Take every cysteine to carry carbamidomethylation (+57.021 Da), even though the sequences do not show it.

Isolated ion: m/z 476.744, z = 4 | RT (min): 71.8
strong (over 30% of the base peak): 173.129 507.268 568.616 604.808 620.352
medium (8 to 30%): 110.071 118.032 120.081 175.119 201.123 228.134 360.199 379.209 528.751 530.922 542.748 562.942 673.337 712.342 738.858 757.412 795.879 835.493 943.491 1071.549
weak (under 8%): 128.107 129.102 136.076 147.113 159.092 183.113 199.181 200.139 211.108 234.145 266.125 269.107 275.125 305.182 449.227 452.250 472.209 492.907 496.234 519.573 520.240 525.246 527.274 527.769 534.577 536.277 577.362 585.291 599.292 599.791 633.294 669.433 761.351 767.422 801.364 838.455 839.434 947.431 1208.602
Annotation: imm. H (110.071) | imm. F (120.081) | imm. W (159.092) | a2 (173.129) | y1 (175.119) | b2-H2O (183.113) | LN-CO internal (200.139) | b2 (201.123) | LN internal (228.134) | HQ internal (266.125) | MH internal (269.107) | HH internal (275.125) | y3 (360.199) | y6^2+ (379.209) | y10^3+ (449.227) | y11^3+ (492.907) | LNMH internal (496.234) | y4 (507.268) | y8-NH3^2+ (527.769) | y12^3+ (530.922) | y8^2+ (536.277) | y13^3+ (568.616) | y9^2+ (604.808) | y5 (620.352) | y10^2+ (673.337) | y11^2+ (738.858) | y6 (757.412) | y12^2+ (795.879) | y7 (943.491) | y8 (1071.549) | y9 (1208.602)
Likeliest peptide: SLLNMHHQWHLFANR (confident, 99%)
Molecular formula: C86H126N28O20S; Calculated monoisotopic mass: 1902.9424 Da; Explained intensity: 71%; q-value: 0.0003; Protein: Protein ECM30 (ECM30, Q06673); Observed mass: 1902.947 Da; Order not shown by the fragments: S1-L2, A13-N14

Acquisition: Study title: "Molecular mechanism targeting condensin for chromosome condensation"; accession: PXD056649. The sample was obtained from Saccharomyces cerevisiae. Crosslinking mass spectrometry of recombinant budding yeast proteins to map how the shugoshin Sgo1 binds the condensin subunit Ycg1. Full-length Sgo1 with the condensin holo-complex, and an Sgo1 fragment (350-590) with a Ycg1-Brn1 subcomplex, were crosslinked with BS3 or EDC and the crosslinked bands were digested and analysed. The sample: material: recombinant full-length Sgo1 with condensin holo-complex; treatment: BS3 crosslinking; extract: gel band, GluC then trypsin digest. The digest was prepared with trypsin. The instrument used was Orbitrap Fusion Lumos.